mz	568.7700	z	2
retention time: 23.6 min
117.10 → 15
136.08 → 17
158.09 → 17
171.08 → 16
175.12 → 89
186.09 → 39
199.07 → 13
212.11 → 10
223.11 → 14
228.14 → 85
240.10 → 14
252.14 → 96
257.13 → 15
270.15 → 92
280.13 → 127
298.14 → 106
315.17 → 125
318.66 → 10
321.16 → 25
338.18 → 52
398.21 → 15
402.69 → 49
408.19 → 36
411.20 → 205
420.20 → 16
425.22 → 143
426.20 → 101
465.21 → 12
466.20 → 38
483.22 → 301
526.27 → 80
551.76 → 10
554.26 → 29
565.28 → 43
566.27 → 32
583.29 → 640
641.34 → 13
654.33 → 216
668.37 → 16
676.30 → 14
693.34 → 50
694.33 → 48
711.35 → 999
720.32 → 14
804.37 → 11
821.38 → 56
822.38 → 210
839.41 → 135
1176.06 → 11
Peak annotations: 175.12 is y1 +R; 338.18 is y2 +Y; 425.22 is y3 +S; 526.27 is y4 +T; 583.29 is y5 +G; 654.33 is y6 +A; 711.35 is y7 +G; 839.41 is y8 +Q; 199.07 is b2 +(-17.03)-QS; 298.14 is b3 +V; 426.20 is b4 +Q; 483.22 is b5 +G; 554.26 is b6 +A; 158.09 is y1-NH3; 321.16 is y2-NH3; 565.28 is y5-H2O; 318.66 is y6-H2O^2+; 693.34 is y7-H2O; 822.38 is y8-NH3; 411.20 is y8-H2O^2+; 280.13 is b3-H2O; 408.19 is b4-H2O; 465.21 is b5-H2O; 466.20 is b5-NH3; 171.08 is a2; 270.15 is a3; 398.21 is a4; 186.09 is int. QG; 228.14 is int. VQ; 257.13 is int. QGA; 315.17 is int. SVQ; 136.08 is imm(Y)
Best hit: (-17.03)-QSVQGAGTSYR [90%]
Molecular formula: C47H73N15O18; Calculated mass: 1135.5258 Da; Bonds covered: 9 of 10; Protein: CASP8 and FADD-like apoptosis regulator (CFLAR, O15519); Neutral mass: 1135.525 Da; Order taken from the database: Q1-S2

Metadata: Origin (species): Homo sapiens. Enzyme used for proteolysis: trypsin. The data were collected using HCD fragmentation.